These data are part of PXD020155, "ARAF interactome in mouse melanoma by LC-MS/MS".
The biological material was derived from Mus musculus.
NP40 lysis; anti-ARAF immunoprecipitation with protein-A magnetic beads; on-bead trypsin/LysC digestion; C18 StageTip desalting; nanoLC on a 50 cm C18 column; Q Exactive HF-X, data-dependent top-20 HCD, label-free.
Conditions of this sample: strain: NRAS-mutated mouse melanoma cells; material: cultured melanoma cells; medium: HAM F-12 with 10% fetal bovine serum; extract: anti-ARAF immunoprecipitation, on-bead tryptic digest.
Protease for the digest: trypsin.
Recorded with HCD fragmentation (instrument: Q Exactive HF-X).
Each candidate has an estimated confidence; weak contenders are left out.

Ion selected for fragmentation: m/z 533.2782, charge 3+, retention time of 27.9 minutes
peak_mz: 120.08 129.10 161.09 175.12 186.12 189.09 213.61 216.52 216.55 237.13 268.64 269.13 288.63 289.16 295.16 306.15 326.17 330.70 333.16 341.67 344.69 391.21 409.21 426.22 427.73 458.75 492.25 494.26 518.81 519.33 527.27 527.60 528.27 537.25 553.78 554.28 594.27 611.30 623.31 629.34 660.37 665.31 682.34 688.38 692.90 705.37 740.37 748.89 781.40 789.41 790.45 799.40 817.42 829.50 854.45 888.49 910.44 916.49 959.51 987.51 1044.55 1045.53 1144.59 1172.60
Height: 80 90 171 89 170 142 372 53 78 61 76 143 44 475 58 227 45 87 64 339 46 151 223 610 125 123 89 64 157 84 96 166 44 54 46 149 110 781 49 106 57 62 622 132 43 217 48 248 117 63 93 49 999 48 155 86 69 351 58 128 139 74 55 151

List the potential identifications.
TSFRPVEVAGQHGGR
Match confidence: very high

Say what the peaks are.
120.08 is immonium F, 161.09 is a2+, 175.12 is y1+, 189.09 is b2+, 213.61 is y4++, 269.13 is y5-NH3++, 289.16 is y3+, 295.16 is b5++, 306.15 is y6++, 326.17 is PVE internal, 333.16 is y7-NH3++, 341.67 is y7++, 344.69 is b6++, 391.21 is y8++, 409.21 is b7++, 426.22 is y4+, 458.75 is b8++, 492.25 is b4+, 527.27 is parent-H2O+++, 527.60 is parent-NH3+++, 537.25 is y5-NH3+, 553.78 is y11++, 554.28 is y5+, 594.27 is y6-NH3+, 611.30 is y6+, 665.31 is y7-NH3+, 682.34 is y7+, 688.38 is b6+, 705.37 is y13++, 748.89 is y14++, 781.40 is y8+, 817.42 is b7+, 888.49 is a8+, 916.49 is b8+, 1044.55 is b10+, 1172.60 is b11+

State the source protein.
Protein CASC3 (Casc3, Q8K3W3), residues 321 to 335.

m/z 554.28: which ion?
It is y5+ at m/z 554.28: the last 5 residues (QHGGR), charge 1+.

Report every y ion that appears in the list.
y1, y3, y4, y5, y6, y7, y8, y11, y13 and y14.